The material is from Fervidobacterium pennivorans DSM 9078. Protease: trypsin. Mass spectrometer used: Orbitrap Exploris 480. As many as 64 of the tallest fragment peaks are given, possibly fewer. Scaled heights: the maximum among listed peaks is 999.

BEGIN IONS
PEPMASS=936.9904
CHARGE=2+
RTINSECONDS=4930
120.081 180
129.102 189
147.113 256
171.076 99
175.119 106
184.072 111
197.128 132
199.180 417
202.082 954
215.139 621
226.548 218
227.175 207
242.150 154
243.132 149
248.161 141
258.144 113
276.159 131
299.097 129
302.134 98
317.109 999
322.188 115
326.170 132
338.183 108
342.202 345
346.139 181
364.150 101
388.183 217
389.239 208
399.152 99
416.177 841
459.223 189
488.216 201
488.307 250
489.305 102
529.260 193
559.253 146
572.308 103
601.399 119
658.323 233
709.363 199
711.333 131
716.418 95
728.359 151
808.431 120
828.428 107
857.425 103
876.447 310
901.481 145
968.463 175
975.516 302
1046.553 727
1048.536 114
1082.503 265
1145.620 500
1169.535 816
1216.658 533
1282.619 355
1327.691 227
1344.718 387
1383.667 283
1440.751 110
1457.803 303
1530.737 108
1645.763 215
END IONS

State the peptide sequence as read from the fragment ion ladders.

The neutral mass of the precursor (m/z 936.9904, 2+) is 1871.966 Da.

y ladder (C-terminus first), start = water + proton (19.018):
y1 147.113: +128.095 = K
y3 389.239: +242.126 = possibly E + L/I, or K + N (order not shown)
y4 488.307: +99.068 = V
y6 716.418: +228.111 = possibly D + L/I, or E + V, or M + P (order not shown)
y7 876.447: +160.029 = C(+57.02)
y8 975.516: +99.069 = V
y9 1046.553: +71.037 = A
y10 1145.620: +99.067 = V
y11 1216.658: +71.038 = A
y12 1344.718: +128.060 = Q
y13 1457.803: +113.085 = L/I
Step from the last y ion to MH+: 415.17 = a gap, left open

b ladder from the N-terminus, baseline proton = 1.007:
b2 202.082: +201.075 = possibly N + S (order not shown)
b3 317.109: +115.027 = D
b4 416.177: +99.068 = V
b5 529.260: +113.083 = L/I
b7 728.359: +199.099 = possibly A + Q (order not shown)

Sequence with mass gaps: (201.075 Da)DVLQAVAVC(cam)(228.111 Da)V(242.126 Da)K. L = Leu or Ile.

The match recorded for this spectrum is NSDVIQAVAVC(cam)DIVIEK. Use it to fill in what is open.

NS weighs 201.075, for the gap of 201.075.
DI weighs 228.111, for the gap of 228.111.
IE weighs 242.127, for the gap of 242.126.
Whole peptide: calculated 1871.966 Da, measured 1871.966.

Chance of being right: 0.99
Explained peaks:
129.10 y1-H2O
147.11 y1
184.07 b2-H2O
202.08 b2
215.14 internal IE-CO
242.15 internal IQ
243.13 internal IE
258.14 y2-H2O
299.10 b3-H2O
302.13 internal SDV
317.11 b3
388.18 a4
389.24 y3
399.15 b4-NH3
416.18 b4
488.22 internal VC(cam)DI
488.31 y4
529.26 b5
711.33 b7-NH3
716.42 y6
728.36 b7
876.45 y7
975.52 y8
1046.55 y9
1145.62 y10
1216.66 y11
1327.69 y12-NH3
1344.72 y12
1457.80 y13
Further peaks fit a co-eluting peptide: IIDFTLSNC(cam)VNSGIYR (2+), giving y1 175.12, b2 227.18, y2 338.18, b3 342.20, y6 709.36, y7 808.43, y8 968.46, y9 1082.50, y10 1169.54, y11 1282.62, y12 1383.67, y13 1530.74, y14 1645.76